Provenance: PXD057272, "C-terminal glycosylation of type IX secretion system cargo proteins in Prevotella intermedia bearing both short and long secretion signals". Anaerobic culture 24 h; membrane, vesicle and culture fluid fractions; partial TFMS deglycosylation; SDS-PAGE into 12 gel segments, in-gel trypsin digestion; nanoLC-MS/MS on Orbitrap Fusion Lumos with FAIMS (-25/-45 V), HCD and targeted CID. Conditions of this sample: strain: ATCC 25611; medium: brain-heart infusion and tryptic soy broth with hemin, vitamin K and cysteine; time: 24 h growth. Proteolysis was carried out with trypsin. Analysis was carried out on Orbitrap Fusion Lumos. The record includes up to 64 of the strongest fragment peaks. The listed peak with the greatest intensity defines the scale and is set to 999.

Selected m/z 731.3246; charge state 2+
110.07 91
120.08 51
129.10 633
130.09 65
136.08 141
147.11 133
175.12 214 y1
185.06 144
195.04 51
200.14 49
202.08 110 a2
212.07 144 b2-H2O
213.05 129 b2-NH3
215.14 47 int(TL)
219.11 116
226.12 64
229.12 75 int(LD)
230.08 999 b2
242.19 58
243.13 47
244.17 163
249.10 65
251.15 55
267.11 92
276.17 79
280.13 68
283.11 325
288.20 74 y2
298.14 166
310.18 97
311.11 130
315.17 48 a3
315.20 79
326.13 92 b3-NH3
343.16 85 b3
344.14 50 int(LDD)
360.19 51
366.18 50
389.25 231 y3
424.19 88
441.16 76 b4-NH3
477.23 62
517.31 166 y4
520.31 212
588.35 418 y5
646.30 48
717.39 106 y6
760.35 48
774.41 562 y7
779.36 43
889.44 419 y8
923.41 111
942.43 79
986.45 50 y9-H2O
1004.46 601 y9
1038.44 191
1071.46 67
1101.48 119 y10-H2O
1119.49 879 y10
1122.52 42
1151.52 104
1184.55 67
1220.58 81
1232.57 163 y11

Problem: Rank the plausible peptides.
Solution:
1. DNLDDDGEAQTLR, secure

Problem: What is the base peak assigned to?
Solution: The ion b2 gives the peak at m/z 230.08; it corresponds to the first 2 residues (DN), charge 1+.

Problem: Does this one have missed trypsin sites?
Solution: No missed sites.